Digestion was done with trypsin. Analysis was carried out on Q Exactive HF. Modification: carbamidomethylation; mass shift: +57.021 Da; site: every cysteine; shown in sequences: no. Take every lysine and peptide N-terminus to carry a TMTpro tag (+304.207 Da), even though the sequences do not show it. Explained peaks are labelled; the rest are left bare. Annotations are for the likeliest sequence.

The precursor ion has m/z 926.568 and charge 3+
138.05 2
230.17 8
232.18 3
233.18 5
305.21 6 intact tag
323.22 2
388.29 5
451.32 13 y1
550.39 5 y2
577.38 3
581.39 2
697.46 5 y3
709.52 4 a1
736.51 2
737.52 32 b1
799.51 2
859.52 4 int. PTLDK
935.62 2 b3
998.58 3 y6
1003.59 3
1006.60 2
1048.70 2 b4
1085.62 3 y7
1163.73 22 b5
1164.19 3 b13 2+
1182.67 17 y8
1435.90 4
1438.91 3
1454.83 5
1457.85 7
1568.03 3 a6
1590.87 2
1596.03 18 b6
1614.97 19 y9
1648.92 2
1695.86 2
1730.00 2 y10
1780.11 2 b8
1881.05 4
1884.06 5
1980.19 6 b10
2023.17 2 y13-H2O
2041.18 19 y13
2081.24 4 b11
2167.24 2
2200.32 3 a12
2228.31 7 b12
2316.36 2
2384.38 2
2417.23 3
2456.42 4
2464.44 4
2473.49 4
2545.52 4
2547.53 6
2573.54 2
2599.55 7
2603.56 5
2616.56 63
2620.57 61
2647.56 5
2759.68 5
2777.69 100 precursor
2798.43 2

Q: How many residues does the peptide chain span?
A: It has 14 residues.

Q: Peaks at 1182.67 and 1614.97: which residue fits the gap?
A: For a gap of 432.30, the match is lysine (K) with a TMTpro tag, with residue mass 432.30.

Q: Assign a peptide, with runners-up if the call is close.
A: KPTLDKPSAETFVK
Assignment confidence: very high, 99%

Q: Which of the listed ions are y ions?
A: y1, y2, y3, y6, y7, y8, y9, y10 and y13.

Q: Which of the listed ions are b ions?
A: b1, b3, b4, b5, b6, b8, b10, b11, b12 and b13.